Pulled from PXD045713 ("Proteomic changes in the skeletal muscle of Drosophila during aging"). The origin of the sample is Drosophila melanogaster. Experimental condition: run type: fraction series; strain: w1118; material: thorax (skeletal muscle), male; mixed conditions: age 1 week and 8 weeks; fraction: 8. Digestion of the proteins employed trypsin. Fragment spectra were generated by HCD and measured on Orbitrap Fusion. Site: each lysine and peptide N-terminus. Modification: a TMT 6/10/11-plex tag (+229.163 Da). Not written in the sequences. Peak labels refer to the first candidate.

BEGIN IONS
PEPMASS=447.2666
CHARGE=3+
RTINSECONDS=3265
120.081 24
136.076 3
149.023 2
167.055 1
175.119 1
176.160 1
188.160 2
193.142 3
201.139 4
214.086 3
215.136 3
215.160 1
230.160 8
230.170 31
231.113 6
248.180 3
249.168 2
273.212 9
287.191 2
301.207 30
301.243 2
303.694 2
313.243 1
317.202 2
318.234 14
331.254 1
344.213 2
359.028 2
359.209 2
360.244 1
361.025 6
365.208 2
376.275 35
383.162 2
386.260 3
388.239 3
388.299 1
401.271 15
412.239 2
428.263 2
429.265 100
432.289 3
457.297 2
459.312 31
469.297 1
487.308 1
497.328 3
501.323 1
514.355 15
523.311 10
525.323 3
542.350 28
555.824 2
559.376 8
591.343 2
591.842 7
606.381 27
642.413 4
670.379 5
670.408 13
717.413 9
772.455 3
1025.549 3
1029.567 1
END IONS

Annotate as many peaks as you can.
  376.275 y_1 +K
  523.311 y_2 +M[+15.9949]
  670.379 y_3 +F
  301.207 b_1 +A
  429.265 b_2 +Q
  542.350 b_3 +L
  670.408 b_4 +Q
  459.312 y_2-CH4SO
  606.381 y_3-CH4SO
  412.239 b_2-NH3
  525.323 b_3-NH3
  273.212 a_1
  401.271 a_2
  514.355 a_3
  642.413 a_4
  120.081 F immonium
  230.170 intact tag

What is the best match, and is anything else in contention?
AQLQFM[+15.9949]K [almost certain]

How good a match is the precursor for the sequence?
The theoretical m/z is 447.2651, which gives an error of +3.3 ppm.

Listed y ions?
y1, y2 and y3.

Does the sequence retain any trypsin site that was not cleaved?
No.